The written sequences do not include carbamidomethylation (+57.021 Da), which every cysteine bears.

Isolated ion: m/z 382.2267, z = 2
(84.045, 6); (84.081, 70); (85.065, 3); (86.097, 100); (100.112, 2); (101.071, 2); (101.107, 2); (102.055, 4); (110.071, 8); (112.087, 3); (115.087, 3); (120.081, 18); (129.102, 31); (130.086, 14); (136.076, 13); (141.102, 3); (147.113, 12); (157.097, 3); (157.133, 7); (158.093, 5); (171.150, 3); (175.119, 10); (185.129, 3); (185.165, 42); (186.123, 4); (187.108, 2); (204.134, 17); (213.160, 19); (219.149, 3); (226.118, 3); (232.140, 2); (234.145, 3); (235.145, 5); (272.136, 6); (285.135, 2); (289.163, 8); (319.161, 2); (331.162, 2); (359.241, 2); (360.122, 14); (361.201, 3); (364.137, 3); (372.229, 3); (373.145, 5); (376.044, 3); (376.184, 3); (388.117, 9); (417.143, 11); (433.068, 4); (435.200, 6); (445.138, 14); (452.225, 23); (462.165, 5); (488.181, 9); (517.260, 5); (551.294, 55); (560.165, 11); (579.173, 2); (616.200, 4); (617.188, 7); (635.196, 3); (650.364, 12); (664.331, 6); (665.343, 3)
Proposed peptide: IVVYGGR 99%
Formula: C35H58N10O9
Precursor error: +0.0 ppm
Matched intensity: 45%
Bonds covered: 6 of 6
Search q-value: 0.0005
Taxon: Bombyx mori
Stretches of unproven order: none
Assigned peaks:
(84.045, 6) unknown; (84.081, 70) unknown; (85.065, 3) unknown; (86.097, 100) imm L/I; (100.112, 2) unknown; (101.071, 2) unknown; (101.107, 2) unknown; (102.055, 4) unknown; (110.071, 8) unknown; (112.087, 3) imm R-NH3; (115.087, 3) unknown; (120.081, 18) unknown; (129.102, 31) unknown; (130.086, 14) unknown; (136.076, 13) imm Y; (141.102, 3) unknown; (147.113, 12) unknown; (157.097, 3) unknown; (157.133, 7) unknown; (158.093, 5) y1-NH3; (171.150, 3) unknown; (175.119, 10) y1; (185.129, 3) unknown; (185.165, 42) a2; (186.123, 4) unknown; (187.108, 2) unknown; (204.134, 17) unknown; (213.160, 19) b2; (219.149, 3) unknown; (226.118, 3) unknown; (232.140, 2) y2; (234.145, 3) unknown; (235.145, 5) unknown; (272.136, 6) y3-NH3; (285.135, 2) unknown; (289.163, 8) y3; (319.161, 2) unknown; (331.162, 2) unknown; (359.241, 2) unknown; (360.122, 14) unknown; (361.201, 3) unknown; (364.137, 3) unknown; (372.229, 3) unknown; (373.145, 5) unknown; (376.044, 3) unknown; (376.184, 3) unknown; (388.117, 9) unknown; (417.143, 11) unknown; (433.068, 4) unknown; (435.200, 6) y4-NH3; (445.138, 14) unknown; (452.225, 23) y4; (462.165, 5) unknown; (488.181, 9) unknown; (517.260, 5) unknown; (551.294, 55) y5; (560.165, 11) unknown; (579.173, 2) unknown; (616.200, 4) unknown; (617.188, 7) unknown; (635.196, 3) unknown; (650.364, 12) y6; (664.331, 6) unknown; (665.343, 3) unknown

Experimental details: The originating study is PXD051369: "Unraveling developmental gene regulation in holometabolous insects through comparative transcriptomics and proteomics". The sample originates from Bombyx mori. Recorded for this sample: material: whole animal; time: egg, freshly laid (white); stage: egg. Digestion was done with trypsin. Spectra were recorded on Orbitrap Exploris 480 using HCD fragmentation.